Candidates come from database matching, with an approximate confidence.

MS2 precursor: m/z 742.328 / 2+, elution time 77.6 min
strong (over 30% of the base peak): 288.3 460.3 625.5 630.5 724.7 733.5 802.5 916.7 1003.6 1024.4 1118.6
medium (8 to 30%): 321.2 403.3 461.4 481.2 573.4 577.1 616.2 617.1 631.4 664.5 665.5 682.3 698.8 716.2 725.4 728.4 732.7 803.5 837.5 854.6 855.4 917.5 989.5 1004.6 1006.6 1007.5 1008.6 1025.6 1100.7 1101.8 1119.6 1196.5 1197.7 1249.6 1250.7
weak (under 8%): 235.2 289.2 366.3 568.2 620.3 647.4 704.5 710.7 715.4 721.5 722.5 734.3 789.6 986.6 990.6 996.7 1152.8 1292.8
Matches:
  SFMDSNGDGIGDLR - almost certain, 99%
Modified residues: none | Formula: C60H94N18O24S | Calculated mass: 1482.6409 Da | Share of listed intensity explained: 74% | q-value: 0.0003 | Protein: Alpha-amylase (HNR31_001529, A0A7V9Z642) | Residues: 18-31 | Protein's organism: Thermaerobacillus caldiproteolyticus | Observed mass: 1482.641 Da | Order taken from the database: G7-D8, L13-R14
Ion assignments: y4 = 460.3 | y12++ = 625.5 | y2 = 288.3 | y8 = 802.5 | y11 = 1118.6 | y6 = 630.5 | y10 = 1003.6 | b10 = 1024.4 | y9 = 916.7 | precursor-H2O++ = 733.5 | y12 = 1249.6 | b10-NH3 = 1007.5 | b10-H2O = 1006.6 | y11 iso1 = 1119.6 | b8 = 854.6 | y10 iso1 = 1004.6 | b4 = 481.2 | y3 = 403.3 | y8 iso1 = 803.5 | b12 = 1196.5 | y7-NH3 = 728.4 | y5 = 573.4 | b10 iso1 = 1025.6 | y13++ = 698.8 | b12 iso1 = 1197.7 | y6 iso1 = 631.4 | y4 iso1 = 461.4 | b6-H2O = 664.5 | y12 iso1 = 1250.7 | b6 = 682.3 | b10-NH3 iso1 = 1008.6 | b7-H2O = 721.5 | b3 = 366.3 | y10-NH3 = 986.6 | b5 = 568.2 | b2 = 235.2

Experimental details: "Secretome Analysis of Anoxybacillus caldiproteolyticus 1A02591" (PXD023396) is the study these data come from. Organism(s): Thermaerobacillus caldiproteolyticus. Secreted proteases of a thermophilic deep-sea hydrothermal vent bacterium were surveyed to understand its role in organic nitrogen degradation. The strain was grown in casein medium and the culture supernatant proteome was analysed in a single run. Sample details: strain: 1A02591; material: culture supernatant (secretome); medium: casein medium (0.3% casein, 0.2% yeast extract, artificial seawater, pH 7.5); time: 12 h growth at 55°C; extract: TCA/acetone precipitated proteins, trypsin digest; genome: JAEILW000000000. Cleavage enzyme: trypsin. The instrument was LTQ Orbitrap Elite, and the fragmentation method was CID. The fragment scans are low resolution (about ±0.5 m/z).